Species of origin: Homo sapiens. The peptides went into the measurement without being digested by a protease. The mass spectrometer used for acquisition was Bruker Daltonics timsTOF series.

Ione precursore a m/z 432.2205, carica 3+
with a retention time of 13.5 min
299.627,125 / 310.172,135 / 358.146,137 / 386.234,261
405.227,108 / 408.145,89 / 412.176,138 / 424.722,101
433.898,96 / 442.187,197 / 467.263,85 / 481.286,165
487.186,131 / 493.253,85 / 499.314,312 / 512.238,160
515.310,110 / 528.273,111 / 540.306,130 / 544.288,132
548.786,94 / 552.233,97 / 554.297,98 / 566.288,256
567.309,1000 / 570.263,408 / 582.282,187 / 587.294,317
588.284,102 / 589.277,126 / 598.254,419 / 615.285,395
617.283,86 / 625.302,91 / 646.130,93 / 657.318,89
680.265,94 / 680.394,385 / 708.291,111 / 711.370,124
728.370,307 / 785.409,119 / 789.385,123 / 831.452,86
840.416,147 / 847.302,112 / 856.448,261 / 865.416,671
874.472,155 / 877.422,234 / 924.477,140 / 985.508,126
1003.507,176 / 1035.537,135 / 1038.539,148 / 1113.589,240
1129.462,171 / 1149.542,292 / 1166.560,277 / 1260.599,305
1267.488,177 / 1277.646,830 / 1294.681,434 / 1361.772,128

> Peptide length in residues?
Peptide length = 10 residues.

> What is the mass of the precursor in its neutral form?
The neutral mass is 1293.640 Da, from (m/z − 1.00728) × 3.

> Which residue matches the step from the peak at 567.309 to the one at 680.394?
A gap of 113.085 fits leucine or isoleucine (L/I), residue mass 113.084.

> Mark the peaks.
[(310.172, "y2+ +KY"), (567.309, "y4+ +KE"), (680.394, "y5+ +I"), (1166.560, "y9+"), (615.285, "b5+"), (728.370, "b6+ +I"), (856.448, "b7+ +K"), (985.508, "b8+ +E"), (493.253, "b8++"), (1113.589, "b9+ +K"), (424.722, "y6-H2O++"), (1149.542, "y9-NH3+"), (412.176, "b4-NH3+"), (598.254, "b5-NH3+"), (299.627, "b5-NH3++"), (548.786, "b9-NH3++"), (587.294, "a5+"), (1294.681, "precursor+"), (358.146, "internal NGW"), (386.234, "internal KEK"), (487.186, "internal ENGW"), (499.314, "internal IKEK")]

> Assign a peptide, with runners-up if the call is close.
KENGWIKEKY - 0.90